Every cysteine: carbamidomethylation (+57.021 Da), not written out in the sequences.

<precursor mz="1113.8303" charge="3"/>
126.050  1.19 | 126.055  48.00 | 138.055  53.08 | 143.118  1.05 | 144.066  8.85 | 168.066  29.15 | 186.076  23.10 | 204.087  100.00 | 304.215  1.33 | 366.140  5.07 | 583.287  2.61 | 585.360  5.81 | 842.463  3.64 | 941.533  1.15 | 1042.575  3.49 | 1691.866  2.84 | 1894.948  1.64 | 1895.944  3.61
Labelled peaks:
204.09 oxonium HexNAc
138.06 oxonium HexNAc fragment
168.07 oxonium HexNAc-2H2O
186.08 oxonium HexNAc-H2O
144.07 oxonium HexNAc fragment
585.36 y5
366.14 oxonium HexHexNAc
842.46 y7
1895.94 Y1 13C
1042.58 y9
1691.87 Y0
1894.95 Y1
941.53 y8
Plausible peptides:
1) YMQNLTVEQPIEVK with an N-glycan of about 1648 Da, composition not settled [highly likely, 90%]
Precursor neutral mass: 3338.469 Da

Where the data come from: Sample: Homo sapiens. Sample details: material: brain microvessels; extract: tryptic peptides (FASP). The digesting enzyme was trypsin. The measurements used Q Exactive HF as the mass spectrometer and HCD for fragmentation.